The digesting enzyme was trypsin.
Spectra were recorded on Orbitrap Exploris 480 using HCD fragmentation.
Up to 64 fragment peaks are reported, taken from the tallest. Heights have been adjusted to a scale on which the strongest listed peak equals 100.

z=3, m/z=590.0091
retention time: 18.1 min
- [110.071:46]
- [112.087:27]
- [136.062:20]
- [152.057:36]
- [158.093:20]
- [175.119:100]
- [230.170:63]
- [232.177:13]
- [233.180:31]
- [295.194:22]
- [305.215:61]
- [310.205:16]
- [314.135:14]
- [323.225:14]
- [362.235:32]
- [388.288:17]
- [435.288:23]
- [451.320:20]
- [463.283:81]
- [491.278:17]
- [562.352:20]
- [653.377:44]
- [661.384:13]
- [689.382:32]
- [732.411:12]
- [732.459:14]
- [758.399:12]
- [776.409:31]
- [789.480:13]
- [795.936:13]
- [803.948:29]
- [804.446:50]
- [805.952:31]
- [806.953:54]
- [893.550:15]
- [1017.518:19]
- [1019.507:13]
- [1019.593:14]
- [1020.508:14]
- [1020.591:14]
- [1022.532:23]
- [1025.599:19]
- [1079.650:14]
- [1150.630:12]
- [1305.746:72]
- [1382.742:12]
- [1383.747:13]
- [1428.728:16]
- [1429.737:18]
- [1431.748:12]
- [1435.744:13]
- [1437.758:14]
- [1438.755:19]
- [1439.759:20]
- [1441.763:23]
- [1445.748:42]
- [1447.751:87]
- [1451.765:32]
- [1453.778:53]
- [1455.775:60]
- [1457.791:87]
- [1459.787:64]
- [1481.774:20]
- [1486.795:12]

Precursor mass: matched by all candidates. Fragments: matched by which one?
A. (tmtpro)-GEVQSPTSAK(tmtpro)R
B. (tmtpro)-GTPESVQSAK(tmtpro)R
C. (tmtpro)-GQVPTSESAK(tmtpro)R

B; (tmtpro)-GTPESVQSAK(tmtpro)R.

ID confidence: 0.99
Assignments: 175.119 y(1)+ | 893.550 y(5)+ | 1079.650 y(7)+ | 1305.746 y(9)+ | 653.377 y(9)++ | 362.235 b(1)+ | 463.283 b(2)+ | 689.382 b(4)+ | 776.409 b(5)+ | 158.093 y(1)-NH3+ | 758.399 b(5)-H2O+ | 435.288 a(2)+ | 661.384 a(4)+ | 314.135 internal PES | 112.087 imm(R-NH3) | 305.215 cleaved tag